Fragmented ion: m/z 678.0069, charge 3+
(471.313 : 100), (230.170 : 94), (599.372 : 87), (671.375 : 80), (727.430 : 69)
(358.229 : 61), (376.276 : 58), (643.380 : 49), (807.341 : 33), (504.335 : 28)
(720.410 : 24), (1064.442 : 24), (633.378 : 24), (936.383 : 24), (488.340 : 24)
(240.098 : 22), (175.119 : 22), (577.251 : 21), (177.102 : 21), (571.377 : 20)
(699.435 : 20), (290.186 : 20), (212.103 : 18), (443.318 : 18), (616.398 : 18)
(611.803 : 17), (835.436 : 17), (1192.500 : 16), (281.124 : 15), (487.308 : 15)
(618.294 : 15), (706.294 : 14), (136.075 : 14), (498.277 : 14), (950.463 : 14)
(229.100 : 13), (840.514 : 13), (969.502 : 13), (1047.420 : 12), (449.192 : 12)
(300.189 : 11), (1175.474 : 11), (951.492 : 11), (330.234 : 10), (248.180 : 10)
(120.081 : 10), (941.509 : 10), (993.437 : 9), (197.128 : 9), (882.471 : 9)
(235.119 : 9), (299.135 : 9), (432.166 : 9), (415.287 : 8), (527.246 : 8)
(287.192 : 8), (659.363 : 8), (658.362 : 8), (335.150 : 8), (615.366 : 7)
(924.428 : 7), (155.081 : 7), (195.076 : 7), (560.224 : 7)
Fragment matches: y1 +R at 175.119 | y2 +C(cam) at 335.150 | y3 +N at 449.192 | y4 +Q at 577.251 | y5 +E at 706.294 | y6 +T at 807.341 | y7 +E at 936.383 | y8 +Q at 1064.442 | y9 +Q at 1192.500 | b1 +(tmt)-G at 287.192 | b2 +A at 358.229 | b3 +L at 471.313 | b4 +Q at 599.372 | b5 +Q at 727.430 | b6 +L at 840.514 | y3-NH3 at 432.166 | y4-NH3 at 560.224 | y8-NH3 at 1047.420 | y9-NH3 at 1175.474 | a2 at 330.234 | a3 at 443.318 | a4 at 571.377 | a5 at 699.435 | intact tag at 230.170
Ranked matches:
1. (tmt)-GALQQLQQETEQNC(cam)R, very strong, 99%
Modified residues: a TMT 6/10/11-plex tag on the N-terminus and carbamidomethylation on C14 | Elemental formula: C79[13C]4H139N26[15N]O30S | Calculated mass: 2031.0006 Da | Precursor error: -0.9 ppm | Intensity explained: 51% | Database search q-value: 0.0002 | Protein: Kinesin-like protein (Kifc2, A0A0G2K857) | Location: 324-338 | Measured neutral mass: 2030.999 Da

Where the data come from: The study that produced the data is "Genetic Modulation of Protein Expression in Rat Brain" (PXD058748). Sample species: Rattus norvegicus. Sample conditions: material: whole brain. Protease for the digest: trypsin. Spectra were recorded on Orbitrap Fusion using HCD fragmentation.